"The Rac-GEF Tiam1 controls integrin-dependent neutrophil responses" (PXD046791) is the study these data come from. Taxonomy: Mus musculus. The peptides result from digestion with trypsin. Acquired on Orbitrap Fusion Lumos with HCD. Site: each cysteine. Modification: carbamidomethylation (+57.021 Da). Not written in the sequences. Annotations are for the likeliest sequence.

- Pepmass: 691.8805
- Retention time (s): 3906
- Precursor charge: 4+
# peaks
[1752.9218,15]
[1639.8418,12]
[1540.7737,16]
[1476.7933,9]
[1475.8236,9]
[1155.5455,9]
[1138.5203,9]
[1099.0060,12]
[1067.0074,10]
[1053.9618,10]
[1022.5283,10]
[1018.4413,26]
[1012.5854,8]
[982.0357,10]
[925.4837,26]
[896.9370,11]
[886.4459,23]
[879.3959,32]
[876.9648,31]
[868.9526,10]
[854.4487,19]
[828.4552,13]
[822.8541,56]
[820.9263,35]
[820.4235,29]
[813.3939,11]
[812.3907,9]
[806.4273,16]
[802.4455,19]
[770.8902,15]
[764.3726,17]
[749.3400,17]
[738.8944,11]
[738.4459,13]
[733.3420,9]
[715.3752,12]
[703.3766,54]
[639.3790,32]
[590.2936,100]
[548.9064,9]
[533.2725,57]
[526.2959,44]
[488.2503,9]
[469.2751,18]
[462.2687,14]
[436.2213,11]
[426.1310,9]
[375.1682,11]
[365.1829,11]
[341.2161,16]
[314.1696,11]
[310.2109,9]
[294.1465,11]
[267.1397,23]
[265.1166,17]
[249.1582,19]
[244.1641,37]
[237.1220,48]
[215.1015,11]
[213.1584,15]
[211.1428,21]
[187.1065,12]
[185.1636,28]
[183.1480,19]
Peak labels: 294.1465 y2+, 365.1829 y3+, 436.2213 y4+, 533.2725 y5+, 267.1397 y5++, 590.2936 y6+, 703.3766 y7+, 802.4455 y8+, 1012.5854 y10+, 213.1584 b2+, 341.2161 b4+, 488.2503 b5+, 715.3752 b7+, 828.4552 b8+, 738.8944 b13++, 1639.8418 b14+, 820.4235 b14++, 1752.9218 b15+, 876.9648 b15++, 925.4837 b16++, 982.0357 b17++, 469.2751 y5-CH4SO+, 526.2959 y6-CH4SO+, 639.3790 y7-CH4SO+, 738.4459 y8-CH4SO+, 185.1636 a2+, 183.1480 LP-CO internal, 211.1428 LP internal, 237.1220 TY-CO internal, 265.1166 TY internal, 310.2109 PLV internal, 375.1682 M[+15.9949]VQ internal, 820.9263 b14++ iso1
What it could be:
- IVGAM[+15.9949]VQIITYRDYLPLVLGPAAM[+15.9949]K: 0.99
Chemical formula: C127H210N30O34S2
Monoisotopic mass: 2763.5067 Da
Error: -5.0 ppm
Intensity explained: 62%
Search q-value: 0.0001
From protein: Myeloperoxidase (Mpo, P11247)
Residues: 423-447
Protein's organism: Mus musculus
Observed mass: 2763.493 Da
Residues the ladder does not order: I1-V2, G3-A4, V6-Q7, I9-D13, M24-K25